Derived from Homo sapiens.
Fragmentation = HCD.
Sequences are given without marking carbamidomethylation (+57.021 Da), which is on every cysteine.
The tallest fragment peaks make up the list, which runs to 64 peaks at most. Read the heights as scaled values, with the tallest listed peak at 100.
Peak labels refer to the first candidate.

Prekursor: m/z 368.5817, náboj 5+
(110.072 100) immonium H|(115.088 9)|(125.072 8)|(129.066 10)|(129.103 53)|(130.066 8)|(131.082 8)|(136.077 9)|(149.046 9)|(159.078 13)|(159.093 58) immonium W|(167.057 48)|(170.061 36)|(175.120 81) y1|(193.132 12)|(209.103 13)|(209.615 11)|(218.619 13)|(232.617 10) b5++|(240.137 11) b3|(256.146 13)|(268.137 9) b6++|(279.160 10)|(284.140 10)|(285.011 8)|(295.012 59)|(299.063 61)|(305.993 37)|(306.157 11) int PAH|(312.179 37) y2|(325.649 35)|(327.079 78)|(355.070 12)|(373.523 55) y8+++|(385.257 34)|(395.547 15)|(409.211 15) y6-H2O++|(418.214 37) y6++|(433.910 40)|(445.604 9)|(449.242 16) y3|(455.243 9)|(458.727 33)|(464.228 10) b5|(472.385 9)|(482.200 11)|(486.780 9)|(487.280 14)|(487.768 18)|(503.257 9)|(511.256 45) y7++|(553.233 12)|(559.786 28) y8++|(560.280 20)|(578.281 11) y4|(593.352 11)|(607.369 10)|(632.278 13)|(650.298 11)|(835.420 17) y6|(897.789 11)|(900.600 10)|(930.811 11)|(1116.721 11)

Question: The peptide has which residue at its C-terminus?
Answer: R = arginine.

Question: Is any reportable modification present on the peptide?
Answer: None.

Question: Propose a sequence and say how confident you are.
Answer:
1. APAHSAADPWEKEHHR - 99%